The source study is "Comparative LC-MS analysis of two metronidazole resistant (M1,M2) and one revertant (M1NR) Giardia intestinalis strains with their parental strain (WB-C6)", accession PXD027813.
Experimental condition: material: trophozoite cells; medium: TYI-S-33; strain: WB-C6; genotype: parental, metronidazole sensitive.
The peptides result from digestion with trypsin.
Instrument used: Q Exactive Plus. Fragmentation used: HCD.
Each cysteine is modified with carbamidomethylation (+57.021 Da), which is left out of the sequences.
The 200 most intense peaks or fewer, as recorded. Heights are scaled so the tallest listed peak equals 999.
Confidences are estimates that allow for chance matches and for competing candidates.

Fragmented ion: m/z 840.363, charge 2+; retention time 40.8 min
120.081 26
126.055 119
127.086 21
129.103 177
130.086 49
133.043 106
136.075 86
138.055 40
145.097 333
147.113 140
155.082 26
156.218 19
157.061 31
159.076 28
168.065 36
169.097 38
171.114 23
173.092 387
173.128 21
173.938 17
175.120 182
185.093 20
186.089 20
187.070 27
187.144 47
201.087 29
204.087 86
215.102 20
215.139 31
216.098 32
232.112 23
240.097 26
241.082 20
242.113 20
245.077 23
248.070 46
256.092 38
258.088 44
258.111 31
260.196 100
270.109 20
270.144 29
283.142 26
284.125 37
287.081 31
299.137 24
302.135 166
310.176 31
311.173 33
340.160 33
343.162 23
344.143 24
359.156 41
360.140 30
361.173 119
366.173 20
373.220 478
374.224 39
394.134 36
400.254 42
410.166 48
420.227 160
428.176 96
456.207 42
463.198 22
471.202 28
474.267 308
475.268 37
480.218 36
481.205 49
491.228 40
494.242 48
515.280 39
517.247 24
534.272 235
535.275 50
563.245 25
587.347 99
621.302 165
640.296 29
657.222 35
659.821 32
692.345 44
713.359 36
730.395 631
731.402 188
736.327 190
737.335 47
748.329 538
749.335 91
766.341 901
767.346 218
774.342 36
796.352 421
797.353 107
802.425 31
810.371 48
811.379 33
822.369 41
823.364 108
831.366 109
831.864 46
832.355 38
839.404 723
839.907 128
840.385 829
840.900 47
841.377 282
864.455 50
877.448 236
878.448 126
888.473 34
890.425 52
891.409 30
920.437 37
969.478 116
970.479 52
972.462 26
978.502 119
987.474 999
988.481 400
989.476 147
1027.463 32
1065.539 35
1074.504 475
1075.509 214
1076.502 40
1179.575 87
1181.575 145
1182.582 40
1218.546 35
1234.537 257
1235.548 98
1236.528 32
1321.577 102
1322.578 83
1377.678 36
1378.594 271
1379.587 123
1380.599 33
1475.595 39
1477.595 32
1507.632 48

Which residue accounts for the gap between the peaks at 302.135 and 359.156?
Here the gap is 57.021, a match for glycine (G) with its residue mass of 57.021.

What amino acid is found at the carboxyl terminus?
That is lysine (K).

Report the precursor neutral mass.
1678.711 Da. Working: subtract the proton mass 1.00728 from the m/z, then multiply by 2.

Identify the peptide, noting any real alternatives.
TAEGSCSPCPVNCLK
ID confidence: firm

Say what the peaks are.
129.103 y1-H2O | 130.086 y1-NH3 | 133.043 Imm-C(cam) | 145.097 a2 | 147.113 y1 | 155.082 b2-H2O | 159.076 internal EG-CO | 173.092 b2 | 185.093 internal SP | 187.070 internal EG | 201.087 internal AE | 248.070 internal SC | 258.088 internal PC | 260.196 y2 | 284.125 b3-H2O | 302.135 b3 | 311.173 internal PVN | 359.156 b4 | 420.227 y3 | 428.176 b5-H2O | 471.202 internal CPVN | 494.242 y8 2+ | 517.247 y4-NH3 | 534.272 y4 | 535.275 y4 isotope | 713.359 y6-NH3 | 730.395 y6 | 731.402 y6 isotope | 831.366 prec-H2O 2+ | 831.864 prec-H2O 2+ isotope | 890.425 y7 | 987.474 y8 | 988.481 y8 isotope | 989.476 y8 2nd isotope | 1074.504 y9 | 1075.509 y9 isotope | 1234.537 y10 | 1235.548 y10 isotope | 1321.577 y11 | 1322.578 y11 isotope | 1378.594 y12 | 1379.587 y12 isotope | 1380.599 y12 2nd isotope | 1507.632 y13

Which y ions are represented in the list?
y1, y2, y3, y4, y6, y7, y8, y9, y10, y11, y12 and y13.

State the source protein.
High cysteine membrane protein Group 2 (GL50803_009620, A8BAR1, Giardia intestinalis), residues 548 to 562.

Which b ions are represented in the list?
b2, b3 and b4.

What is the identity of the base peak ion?
What appears at m/z 987.474 is y8, namely the last 8 residues (PCPVNCLK), charge 1+.